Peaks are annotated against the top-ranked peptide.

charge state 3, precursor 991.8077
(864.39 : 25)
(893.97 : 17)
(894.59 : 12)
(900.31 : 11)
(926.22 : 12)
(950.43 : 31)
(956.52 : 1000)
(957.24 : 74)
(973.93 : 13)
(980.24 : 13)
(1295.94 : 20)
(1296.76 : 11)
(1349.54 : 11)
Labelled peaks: -
Sequence: YIC[Carbamidomethyl]DNQDTISSKLKEC[Carbamidomethyl]C[Carbamidomethyl]DKP[Oxidation]LLEK
Reliability: 30%
Lower-ranked matches: another sequence or form (70%)

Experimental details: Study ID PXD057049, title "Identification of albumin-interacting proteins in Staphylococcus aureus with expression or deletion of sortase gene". organism=Staphylococcus aureus. The sample: genotype: wild type; treatment: albumin bait; extract: albumin pull-down. Peptides were produced with trypsin as the protease. For these measurements the instrument was LTQ Orbitrap Elite and fragmentation was done by CID. Fragment m/z values are accurate only to about 0.5.